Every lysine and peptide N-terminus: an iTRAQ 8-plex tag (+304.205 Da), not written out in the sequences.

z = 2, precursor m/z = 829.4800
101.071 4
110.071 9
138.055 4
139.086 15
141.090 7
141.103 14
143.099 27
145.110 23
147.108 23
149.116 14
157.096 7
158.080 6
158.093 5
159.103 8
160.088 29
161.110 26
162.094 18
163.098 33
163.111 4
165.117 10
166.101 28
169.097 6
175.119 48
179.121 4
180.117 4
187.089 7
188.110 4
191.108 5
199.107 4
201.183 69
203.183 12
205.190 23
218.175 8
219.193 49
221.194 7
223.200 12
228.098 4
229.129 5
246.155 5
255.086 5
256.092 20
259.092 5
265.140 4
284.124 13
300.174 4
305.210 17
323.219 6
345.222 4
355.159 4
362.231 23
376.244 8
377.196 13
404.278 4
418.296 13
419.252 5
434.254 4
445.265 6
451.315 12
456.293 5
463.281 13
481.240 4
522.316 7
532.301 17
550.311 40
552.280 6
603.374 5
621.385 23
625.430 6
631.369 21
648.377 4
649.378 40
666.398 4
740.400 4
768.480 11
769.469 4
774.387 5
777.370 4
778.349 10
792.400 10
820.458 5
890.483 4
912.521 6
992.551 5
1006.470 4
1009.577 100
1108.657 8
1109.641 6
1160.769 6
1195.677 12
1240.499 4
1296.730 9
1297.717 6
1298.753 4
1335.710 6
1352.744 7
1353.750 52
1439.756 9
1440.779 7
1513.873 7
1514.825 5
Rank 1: GTSVPGSPAAAIVAR (confidence 0.99)
Modified residues: only the fixed ones
Formula: C65[13C]7H124N21[15N]O22
Monoisotopic mass: 1656.9466 Da
Precursor error: -0.7 ppm
Bond coverage: 9 of 14
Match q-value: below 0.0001
Observed mass: 1656.945 Da
Labelled peaks:
y1-NH3: 158.093
y1: 175.119
y2-NH3: 229.129
y2: 246.155
cleaved tag: 305.210
y3: 345.222
b1: 362.231
y9-H2O²⁺: 419.252
b2-H2O: 445.265
b2: 463.281
internal PGSPAA: 481.240
a3: 522.316
b3-H2O: 532.301
b3: 550.311
a4: 621.385
b4-H2O: 631.369
b4: 649.378
y8: 768.480
b7: 890.483
y10: 912.521
y11-NH3: 992.551
y11: 1009.577
y12: 1108.657
y13: 1195.677
y14: 1296.730

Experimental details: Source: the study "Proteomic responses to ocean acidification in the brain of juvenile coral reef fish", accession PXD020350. The sample under study is from Acanthochromis polyacanthus. Conditions of this sample: material: whole brain; time: juvenile, 5 weeks old; extract: protein, tryptic peptides, SCX fractionated; mixed channels: control and elevated CO2 (short-term, long-term, inter-generational) for sensitive and tolerant parental phenotypes. The digestion used trypsin. Spectra from Q Exactive HF.